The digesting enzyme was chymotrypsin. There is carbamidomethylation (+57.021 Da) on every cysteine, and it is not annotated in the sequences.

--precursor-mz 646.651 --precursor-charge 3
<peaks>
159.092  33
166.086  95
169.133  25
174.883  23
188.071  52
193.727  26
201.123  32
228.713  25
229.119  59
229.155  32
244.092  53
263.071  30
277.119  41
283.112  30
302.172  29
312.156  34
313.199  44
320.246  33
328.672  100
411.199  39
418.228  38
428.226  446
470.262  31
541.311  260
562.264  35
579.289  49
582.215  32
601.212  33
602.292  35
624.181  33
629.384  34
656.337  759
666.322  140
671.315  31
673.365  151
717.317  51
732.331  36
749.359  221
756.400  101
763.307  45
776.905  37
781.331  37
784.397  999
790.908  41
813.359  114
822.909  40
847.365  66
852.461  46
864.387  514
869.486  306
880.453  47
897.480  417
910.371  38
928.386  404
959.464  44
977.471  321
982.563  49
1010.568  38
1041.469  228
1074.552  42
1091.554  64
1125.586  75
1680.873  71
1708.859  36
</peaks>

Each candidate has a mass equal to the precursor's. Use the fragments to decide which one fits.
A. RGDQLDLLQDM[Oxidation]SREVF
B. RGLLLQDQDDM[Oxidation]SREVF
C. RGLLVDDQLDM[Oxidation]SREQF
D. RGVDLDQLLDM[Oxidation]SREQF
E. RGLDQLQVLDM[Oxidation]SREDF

D.

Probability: 99%
Peak labels:
y1	166.086
int. DL-CO	201.123
int. DL	229.119
int. DQ	244.092
int. DM[Oxidation]	263.071
y2-NH3	277.119
b3	313.199
b6^2	328.672
b4-NH3	411.199
b4	428.226
int. LDQL	470.262
b5	541.311
y4-NH3	562.264
y4	579.289
b6	656.337
y5	666.322
y6-CH4SO	749.359
a7	756.400
b7	784.397
y6	813.359
b14^2	822.909
y7-CH4SO	864.387
a8	869.486
b8-NH3	880.453
b8	897.480
y7-H2O	910.371
y7	928.386
y8-CH4SO	977.471
b9	1010.568
y8	1041.469
b10	1125.586
b15-CH4SO	1708.859